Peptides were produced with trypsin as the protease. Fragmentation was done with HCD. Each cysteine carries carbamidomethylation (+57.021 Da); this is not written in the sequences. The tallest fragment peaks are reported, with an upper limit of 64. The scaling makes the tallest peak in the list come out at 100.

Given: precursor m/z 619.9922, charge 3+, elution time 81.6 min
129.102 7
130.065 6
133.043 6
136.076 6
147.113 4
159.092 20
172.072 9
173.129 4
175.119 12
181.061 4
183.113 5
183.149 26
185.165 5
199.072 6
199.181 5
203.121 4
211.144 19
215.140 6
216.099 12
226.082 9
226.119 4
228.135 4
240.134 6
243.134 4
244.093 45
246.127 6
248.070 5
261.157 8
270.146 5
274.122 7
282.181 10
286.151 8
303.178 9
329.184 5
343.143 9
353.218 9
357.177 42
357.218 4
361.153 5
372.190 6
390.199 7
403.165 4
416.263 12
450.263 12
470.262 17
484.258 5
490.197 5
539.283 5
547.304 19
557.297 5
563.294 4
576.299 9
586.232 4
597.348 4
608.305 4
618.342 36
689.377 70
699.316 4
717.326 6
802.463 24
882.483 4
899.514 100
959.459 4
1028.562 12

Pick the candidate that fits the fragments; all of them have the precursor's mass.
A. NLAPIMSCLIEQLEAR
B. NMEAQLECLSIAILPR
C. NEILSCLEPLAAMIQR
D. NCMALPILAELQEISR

Answer: C
A count of matched b and y ions gives 2 for A, 1 for B, 16 for C and 1 for D.

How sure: almost certain
Ion assignments:
- Imm-C(cam), 133.04
- y(1), 175.12
- int. PL-CO, 183.15
- int. PL, 211.14
- int. EI-CO, 215.14
- a(2), 216.10
- b(2)-H2O, 226.08
- int. EI, 243.13
- b(2), 244.09
- int. CL-CO, 246.13
- int. SC, 248.07
- int. CL, 274.12
- int. PLA, 282.18
- y(2)-NH3, 286.15
- y(2), 303.18
- a(3), 329.18
- int. LSC-H2O, 343.14
- int. PLAA, 353.22
- b(3), 357.18
- int. LSC, 361.15
- int. CLE, 403.17
- y(3), 416.26
- y(8)++, 450.26
- b(4), 470.26
- int. PLAAM, 484.26
- int. SCLE, 490.20
- b(5)-H2O, 539.28
- y(4), 547.30
- b(5), 557.30
- int. PLAAMI, 597.35
- y(5), 618.34
- y(6), 689.38
- b(6)-H2O, 699.32
- b(6), 717.33
- y(7), 802.46
- y(8)-NH3, 882.48
- y(8), 899.51
- b(8), 959.46
- y(9), 1028.56